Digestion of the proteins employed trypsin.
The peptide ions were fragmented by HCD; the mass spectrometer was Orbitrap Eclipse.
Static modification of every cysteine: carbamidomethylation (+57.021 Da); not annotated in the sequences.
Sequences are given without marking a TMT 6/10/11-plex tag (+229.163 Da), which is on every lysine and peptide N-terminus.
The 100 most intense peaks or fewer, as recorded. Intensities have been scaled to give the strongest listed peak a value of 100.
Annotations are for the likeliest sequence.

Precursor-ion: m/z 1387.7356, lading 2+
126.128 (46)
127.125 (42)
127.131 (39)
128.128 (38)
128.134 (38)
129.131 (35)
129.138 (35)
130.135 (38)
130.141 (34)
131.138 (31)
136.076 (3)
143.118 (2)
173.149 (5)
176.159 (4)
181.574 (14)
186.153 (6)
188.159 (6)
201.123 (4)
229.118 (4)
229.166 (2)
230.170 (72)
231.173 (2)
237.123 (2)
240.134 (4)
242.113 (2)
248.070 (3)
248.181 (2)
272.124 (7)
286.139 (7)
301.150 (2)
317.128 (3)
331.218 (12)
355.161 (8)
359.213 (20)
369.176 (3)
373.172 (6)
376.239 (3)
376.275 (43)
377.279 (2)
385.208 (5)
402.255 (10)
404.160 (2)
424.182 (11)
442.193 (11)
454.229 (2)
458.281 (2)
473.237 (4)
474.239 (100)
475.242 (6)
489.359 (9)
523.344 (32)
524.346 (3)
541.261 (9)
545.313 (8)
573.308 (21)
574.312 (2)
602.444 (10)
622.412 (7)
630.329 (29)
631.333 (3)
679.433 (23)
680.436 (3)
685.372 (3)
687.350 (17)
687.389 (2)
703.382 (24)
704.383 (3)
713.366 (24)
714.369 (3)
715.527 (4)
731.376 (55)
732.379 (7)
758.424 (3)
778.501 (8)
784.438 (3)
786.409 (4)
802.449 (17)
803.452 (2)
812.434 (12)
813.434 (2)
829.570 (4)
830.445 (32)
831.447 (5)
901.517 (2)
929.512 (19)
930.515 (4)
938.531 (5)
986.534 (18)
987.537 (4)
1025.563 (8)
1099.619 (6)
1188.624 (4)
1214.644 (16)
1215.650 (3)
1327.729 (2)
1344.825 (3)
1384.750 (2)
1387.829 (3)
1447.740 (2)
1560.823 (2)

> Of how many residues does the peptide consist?
Residues: 22.

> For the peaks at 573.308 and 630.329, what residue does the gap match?
Observed difference: 57.021. Matching residue: glycine (G). Residue mass: 57.021.

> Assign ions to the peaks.
y1 = 376.28; y2 = 523.34; y3 = 622.41; y4 = 679.43; y5 = 778.50; y6 = 938.53; y7 = 1025.56; y8 = 1188.62; y11 = 1447.74; y12 = 1560.82; b1 = 359.21; b2 = 474.24; b3 = 573.31; b4 = 630.33; b5 = 731.38; b6 = 830.45; b7 = 929.51; b8 = 986.53; b9 = 1099.62; b10 = 1214.64; b11 = 1327.73; b12 = 1384.75; b5-H2O = 713.37; b6-H2O = 812.43; a1 = 331.22; a3 = 545.31; a5 = 703.38; a6 = 802.45; a7 = 901.52; TV internal = 201.12; ID internal = 229.12; SC internal = 248.07; DVG internal = 272.12; GID internal = 286.14; CVG internal = 317.13; DVGT internal = 373.17; VGID internal = 385.21; SCVG internal = 404.16; imm. Y = 136.08; tag ion = 230.17; reporter ion = 126.13; reporter ion = 127.13; reporter ion = 127.13; reporter ion = 128.13; reporter ion = 128.13; reporter ion = 129.13; reporter ion = 129.14; reporter ion = 130.14; reporter ion = 130.14; reporter ion = 131.14; tag ion 13C = 231.17; y1 13C = 377.28; b2 13C = 475.24; y2 13C = 524.35; b3 13C = 574.31; b4 13C = 631.33; y4 13C = 680.44; a5 13C = 704.38; b5-H2O 13C = 714.37; b5 13C = 732.38; a6 13C = 803.45; b6-H2O 13C = 813.43; b6 13C = 831.45; b7 13C = 930.52; b8 13C = 987.54; b10 13C = 1215.65

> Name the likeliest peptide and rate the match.
- EDVGTVVGIDLGTTYSCVGVFK (confidence 0.99)